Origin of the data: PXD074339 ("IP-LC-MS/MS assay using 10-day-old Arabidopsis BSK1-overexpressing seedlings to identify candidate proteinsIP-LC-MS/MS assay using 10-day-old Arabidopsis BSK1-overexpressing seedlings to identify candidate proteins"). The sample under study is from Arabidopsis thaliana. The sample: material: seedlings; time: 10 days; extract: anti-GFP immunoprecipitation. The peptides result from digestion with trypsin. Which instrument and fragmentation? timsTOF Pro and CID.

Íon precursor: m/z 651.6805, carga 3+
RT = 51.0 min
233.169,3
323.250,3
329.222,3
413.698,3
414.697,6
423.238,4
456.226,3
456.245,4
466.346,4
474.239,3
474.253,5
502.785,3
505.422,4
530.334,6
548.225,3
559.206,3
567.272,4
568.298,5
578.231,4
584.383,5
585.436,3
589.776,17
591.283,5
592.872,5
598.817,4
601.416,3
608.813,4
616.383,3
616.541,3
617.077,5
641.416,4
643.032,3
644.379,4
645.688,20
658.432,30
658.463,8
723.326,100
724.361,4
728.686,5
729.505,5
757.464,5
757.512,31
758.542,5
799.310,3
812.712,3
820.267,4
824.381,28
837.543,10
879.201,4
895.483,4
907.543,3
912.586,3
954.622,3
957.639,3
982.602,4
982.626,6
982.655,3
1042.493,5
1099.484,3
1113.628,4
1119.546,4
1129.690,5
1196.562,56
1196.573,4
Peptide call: KVILFGVPGAFTPTC(+57.02)SMK [0.90]
Calculated mass: 1952.0264 Da
Mass error: -3.4 ppm
Neutral mass: 1952.020 Da
Ions assigned:
233.169,3 [none]
323.250,3 [b3-H2O]
329.222,3 [none]
413.698,3 [none]
414.697,6 [none]
423.238,4 [none]
456.226,3 [none]
456.245,4 [none]
466.346,4 [none]
474.239,3 [PGAFT internal]
474.253,5 [none]
502.785,3 [none]
505.422,4 [none]
530.334,6 [none]
548.225,3 [none]
559.206,3 [none]
567.272,4 [none]
568.298,5 [none]
578.231,4 [none]
584.383,5 [b5-NH3]
585.436,3 [none]
589.776,17 [y11-H2O(2+)]
591.283,5 [none]
592.872,5 [none]
598.817,4 [none]
601.416,3 [b5]
608.813,4 [none]
616.383,3 [none]
616.541,3 [none]
617.077,5 [none]
641.416,4 [b6-NH3]
643.032,3 [none]
644.379,4 [none]
645.688,20 [p-H2O(3+)]
658.432,30 [b6]
658.463,8 [none]
723.326,100 [y6]
724.361,4 [none]
728.686,5 [none]
729.505,5 [none]
757.464,5 [none]
757.512,31 [b7]
758.542,5 [none]
799.310,3 [none]
812.712,3 [none]
820.267,4 [none]
824.381,28 [y7]
837.543,10 [b8-NH3]
879.201,4 [none]
895.483,4 [b17-NH3(2+)]
907.543,3 [none]
912.586,3 [none]
954.622,3 [a10]
957.639,3 [none]
982.602,4 [b10]
982.626,6 [none]
982.655,3 [none]
1042.493,5 [y9]
1099.484,3 [y10]
1113.628,4 [none]
1119.546,4 [none]
1129.690,5 [b11]
1196.562,56 [y11]
1196.573,4 [none]